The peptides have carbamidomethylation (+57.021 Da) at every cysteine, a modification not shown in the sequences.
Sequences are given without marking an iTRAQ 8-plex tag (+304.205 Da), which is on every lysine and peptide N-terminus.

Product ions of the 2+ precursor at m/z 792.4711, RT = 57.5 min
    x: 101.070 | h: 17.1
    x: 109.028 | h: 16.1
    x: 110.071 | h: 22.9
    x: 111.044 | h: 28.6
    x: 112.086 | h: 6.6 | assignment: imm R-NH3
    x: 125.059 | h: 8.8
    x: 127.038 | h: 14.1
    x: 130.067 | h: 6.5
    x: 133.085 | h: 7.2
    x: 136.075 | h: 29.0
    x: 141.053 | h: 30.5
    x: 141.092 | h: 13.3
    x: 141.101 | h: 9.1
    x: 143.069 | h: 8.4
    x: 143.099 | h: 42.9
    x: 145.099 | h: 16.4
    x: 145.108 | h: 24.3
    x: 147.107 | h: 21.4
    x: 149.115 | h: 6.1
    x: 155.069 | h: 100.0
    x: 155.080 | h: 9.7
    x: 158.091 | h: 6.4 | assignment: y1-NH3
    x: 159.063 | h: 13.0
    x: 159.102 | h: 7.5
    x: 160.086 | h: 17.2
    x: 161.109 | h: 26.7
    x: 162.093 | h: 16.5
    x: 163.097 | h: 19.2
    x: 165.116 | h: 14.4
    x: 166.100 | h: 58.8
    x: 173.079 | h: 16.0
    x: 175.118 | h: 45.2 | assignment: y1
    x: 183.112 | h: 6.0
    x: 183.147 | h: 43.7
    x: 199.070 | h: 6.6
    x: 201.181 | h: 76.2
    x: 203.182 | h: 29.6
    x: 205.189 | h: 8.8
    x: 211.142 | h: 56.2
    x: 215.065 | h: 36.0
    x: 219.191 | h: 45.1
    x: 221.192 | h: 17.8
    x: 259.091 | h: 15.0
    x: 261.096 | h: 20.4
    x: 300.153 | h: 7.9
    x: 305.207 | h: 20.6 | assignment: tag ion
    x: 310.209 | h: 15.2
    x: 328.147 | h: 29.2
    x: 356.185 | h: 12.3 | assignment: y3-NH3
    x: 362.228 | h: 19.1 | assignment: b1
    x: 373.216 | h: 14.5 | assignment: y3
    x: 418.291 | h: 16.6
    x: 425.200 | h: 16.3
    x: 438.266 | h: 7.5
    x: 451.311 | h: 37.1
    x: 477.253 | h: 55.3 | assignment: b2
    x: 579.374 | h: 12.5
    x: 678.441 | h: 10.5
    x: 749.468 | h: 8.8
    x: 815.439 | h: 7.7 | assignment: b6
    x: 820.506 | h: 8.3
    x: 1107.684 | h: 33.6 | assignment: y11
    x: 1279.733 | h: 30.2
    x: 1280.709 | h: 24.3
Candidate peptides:
- GDGPIALVLAPTR [0.85]
- GDGPLALVLAPTR [0.05]
Leucine and isoleucine cannot be told apart here.
Molecular formula: C64[13C]7H122N19[15N]O20
Matched intensity: 16%
Bonds covered: 5 of 12
Observed mass: 1582.928 Da
Residues the ladder does not order: G3-A6, L7-A10, P11-T12

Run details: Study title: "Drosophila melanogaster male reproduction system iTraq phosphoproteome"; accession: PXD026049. The sample derives from Drosophila melanogaster. Conditions of this sample: material: male reproductive system (testis, accessory gland, ejaculatory duct, ejaculatory bulb); extract: TiO2 phosphopeptide enrichment; mixed conditions: Wolbachia wMel-infected and uninfected males, 3 replicates each. The peptides come from proteins digested with trypsin. Which instrument and fragmentation? Q Exactive HF and HCD.